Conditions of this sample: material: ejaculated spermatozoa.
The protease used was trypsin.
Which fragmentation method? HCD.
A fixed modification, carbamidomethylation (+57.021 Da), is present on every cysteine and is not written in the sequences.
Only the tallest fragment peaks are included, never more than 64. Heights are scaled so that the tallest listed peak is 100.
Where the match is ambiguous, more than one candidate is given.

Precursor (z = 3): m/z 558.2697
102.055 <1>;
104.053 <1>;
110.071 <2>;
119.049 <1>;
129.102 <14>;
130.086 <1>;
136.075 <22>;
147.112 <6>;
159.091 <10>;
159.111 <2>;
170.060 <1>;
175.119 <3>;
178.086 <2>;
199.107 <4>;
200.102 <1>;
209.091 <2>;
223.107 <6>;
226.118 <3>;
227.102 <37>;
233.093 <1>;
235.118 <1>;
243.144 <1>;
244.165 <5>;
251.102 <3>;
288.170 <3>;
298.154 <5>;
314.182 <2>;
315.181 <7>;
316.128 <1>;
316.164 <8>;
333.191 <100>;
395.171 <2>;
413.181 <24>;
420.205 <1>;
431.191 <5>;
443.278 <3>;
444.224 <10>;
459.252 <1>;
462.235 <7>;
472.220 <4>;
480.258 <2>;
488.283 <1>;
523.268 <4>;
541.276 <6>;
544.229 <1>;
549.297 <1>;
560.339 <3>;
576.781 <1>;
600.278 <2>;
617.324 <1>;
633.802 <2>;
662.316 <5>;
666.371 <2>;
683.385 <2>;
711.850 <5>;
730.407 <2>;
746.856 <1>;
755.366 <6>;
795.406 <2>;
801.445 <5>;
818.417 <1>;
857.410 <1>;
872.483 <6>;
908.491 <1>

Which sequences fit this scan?
YSVGNDELEHREPK
P(correct): 0.99

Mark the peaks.
102.055 imm(E), 110.071 imm(H), 129.102 y(1)-H2O, 130.086 y(1)-NH3, 136.075 imm(Y), 147.112 y(1), 223.107 a(2), 233.093 b(2)-H2O, 244.165 y(2), 251.102 b(2), 576.781 y(9)²⁺, 633.802 y(10)²⁺, 662.316 y(11)²⁺, 666.371 y(5), 711.850 y(12)²⁺, 746.856 y(13)-NH3²⁺, 755.366 y(13)²⁺, 795.406 y(6), 908.491 y(7)

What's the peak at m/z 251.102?
That peak, m/z 251.102, is b(2): the first 2 residues (YS), charge 1+.

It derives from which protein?
Sterile alpha motif domain-containing protein 15 (SAMD15, Q9P1V8), residues 432 to 445.